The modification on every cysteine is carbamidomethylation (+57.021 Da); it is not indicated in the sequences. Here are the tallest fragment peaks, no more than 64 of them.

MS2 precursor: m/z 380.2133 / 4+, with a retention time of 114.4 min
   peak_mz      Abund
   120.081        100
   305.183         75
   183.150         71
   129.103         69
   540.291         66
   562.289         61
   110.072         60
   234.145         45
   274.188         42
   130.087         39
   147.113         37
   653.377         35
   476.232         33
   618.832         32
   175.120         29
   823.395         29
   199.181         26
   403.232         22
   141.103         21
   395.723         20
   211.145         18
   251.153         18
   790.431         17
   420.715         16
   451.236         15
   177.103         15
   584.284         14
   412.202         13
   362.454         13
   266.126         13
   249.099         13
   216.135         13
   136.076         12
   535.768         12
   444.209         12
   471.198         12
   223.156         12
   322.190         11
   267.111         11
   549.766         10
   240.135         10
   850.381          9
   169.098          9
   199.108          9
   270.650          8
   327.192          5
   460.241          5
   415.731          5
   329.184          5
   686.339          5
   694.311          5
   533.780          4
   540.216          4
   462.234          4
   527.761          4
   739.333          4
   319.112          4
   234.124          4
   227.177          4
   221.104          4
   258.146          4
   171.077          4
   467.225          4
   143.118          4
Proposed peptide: APILGFEHIHEVR
Reliability: 90%
Precursor mass error: +5.9 ppm; Share of listed intensity explained: 57%; Backbone bonds with an ion: 12 of 12; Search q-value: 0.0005; From protein: Flagellar assembly factor FliW (fliW, A0A2A6UW12); Residues: 7-19; Organism: Helicobacter pylori; Precursor neutral mass: 1516.824 Da
Explained peaks: 110.072 = immonium H; 120.081 = immonium F; 141.103 = a2; 169.098 = b2; 175.120 = y1; 183.150 = internal-PI-CO; 199.181 = internal-IL-CO; 211.145 = internal-PI; 223.156 = internal-HI-CO; 227.177 = internal-IL; 249.099 = internal-EH-H2O; 251.153 = internal-HI; 267.111 = internal-EH; 270.650 = y4++; 274.188 = y2; 327.192 = y5++; 362.454 = y12++++; 395.723 = y6++; 403.232 = y3; 451.236 = y7-H2O++; 460.241 = y7++; 471.198 = internal-GFEH; 533.780 = y8++; 540.291 = y4; 562.289 = y9++; 618.832 = y10++; 653.377 = y5; 790.431 = y6
Likely co-fragmented peptide: KEADELHQFLASK, charge 4, m/z 379.70; its peaks: 147.113 = y1; 234.145 = y2; 258.146 = b2; 305.183 = y3; 329.184 = b3; 444.209 = b4; 686.339 = b6; 823.395 = b7

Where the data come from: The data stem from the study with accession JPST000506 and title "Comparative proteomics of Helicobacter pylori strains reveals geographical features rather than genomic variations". Sample details: organism: Helicobacter pylori. Peptides were generated by digestion with trypsin.